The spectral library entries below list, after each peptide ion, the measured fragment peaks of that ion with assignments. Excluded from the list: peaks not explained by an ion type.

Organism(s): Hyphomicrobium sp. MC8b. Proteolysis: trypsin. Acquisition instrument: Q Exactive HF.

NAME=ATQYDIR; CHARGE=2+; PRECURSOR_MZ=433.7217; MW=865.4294
Peak m/z | Intensity | label
:--- | :--- | :---
74.06 | 16 | immonium T
84.04 | 11 | immonium Q-NH3
86.10 | 18 | immonium L/I
101.07 | 23 | immonium Q
136.08 | 5 | immonium Y
145.10 | 23 | a2
155.08 | 11 | b2-H2O
158.09 | 7 | y1-NH3
173.09 | 8 | b2
175.12 | 31 | y1
212.10 | 2 | TQ-H2O internal
230.11 | 2 | TQ internal
271.18 | 5 | y2-NH3
283.14 | 2 | b3-H2O
288.20 | 100 | y2
338.67 | 6 | y5-H2O 2+
386.20 | 2 | y3-NH3
403.23 | 10 | y3
566.29 | 11 | y4
677.33 | 5 | y5-NH3
694.35 | 6 | y5
Conf.: 0.99

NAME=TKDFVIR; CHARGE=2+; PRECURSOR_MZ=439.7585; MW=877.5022
Peak m/z | Intensity | label
:--- | :--- | :---
72.08 | 23 | immonium V
74.06 | 25 | a1
84.08 | 86 | immonium K-NH3
86.10 | 42 | immonium L/I
112.09 | 6 | immonium R-NH3
120.08 | 21 | immonium F
158.09 | 18 | y1-NH3
175.12 | 86 | y1
212.14 | 6 | b2-H2O
230.15 | 7 | b2
271.17 | 27 | y2-NH3
288.20 | 11 | y2
345.18 | 6 | b3
362.17 | 19 | DFV internal
387.27 | 14 | y3
534.34 | 71 | y4
649.37 | 100 | y5
Conf.: 0.99

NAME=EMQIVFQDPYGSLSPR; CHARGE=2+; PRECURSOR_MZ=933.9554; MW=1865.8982
Peak m/z | Intensity | label
:--- | :--- | :---
136.08 | 5 | immonium Y
167.08 | 5 | SP-H2O internal
175.12 | 7 | y1
185.09 | 4 | SP internal
185.16 | 10 | IV-CO internal
213.16 | 16 | IV internal
214.15 | 6 | QI-CO internal
233.09 | 4 | a2
242.15 | 5 | QI internal
243.08 | 10 | b2-H2O
260.11 | 8 | MQ internal
272.17 | 7 | y2
359.20 | 5 | y3
371.14 | 33 | b3-H2O
389.15 | 25 | b3
484.22 | 6 | b4-H2O
502.23 | 7 | b4
616.34 | 4 | y6
858.45 | 4 | y8-H2O
859.43 | 5 | y8-NH3
876.46 | 100 | y8
991.48 | 10 | y9
1119.54 | 11 | y10
1266.61 | 33 | y11
1365.68 | 22 | y12
1478.76 | 6 | y13
Conf.: 0.99

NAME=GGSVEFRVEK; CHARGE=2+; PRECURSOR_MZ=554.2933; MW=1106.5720
Peak m/z | Intensity | label
:--- | :--- | :---
84.08 | 86 | immonium K-NH3
87.06 | 15 | a2
102.06 | 9 | immonium E
115.05 | 8 | b2
129.10 | 65 | y1-H2O
130.09 | 65 | y1-NH3
147.11 | 58 | y1
174.09 | 20 | a3
184.07 | 22 | b3-H2O
201.12 | 16 | VE-CO internal
202.08 | 59 | b3
229.12 | 17 | VE internal
258.14 | 9 | y2-H2O
276.15 | 9 | y2
283.14 | 7 | b4-H2O
531.32 | 16 | y4
532.29 | 21 | VEFR internal
678.40 | 66 | y5
733.36 | 8 | b7
789.42 | 26 | y6-H2O
807.44 | 100 | y6
906.51 | 25 | y7
Conf.: 0.99

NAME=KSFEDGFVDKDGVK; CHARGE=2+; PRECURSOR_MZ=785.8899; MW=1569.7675
Peak m/z | Intensity | label
:--- | :--- | :---
120.08 | 21 | immonium F
129.10 | 100 | y1-H2O
147.11 | 21 | y1
303.20 | 24 | y3
400.22 | 13 | y4-H2O
418.23 | 24 | y4
546.33 | 19 | y5
607.27 | 19 | b5
661.35 | 13 | y6
964.51 | 22 | y9
1079.54 | 47 | y10
Conf.: 0.99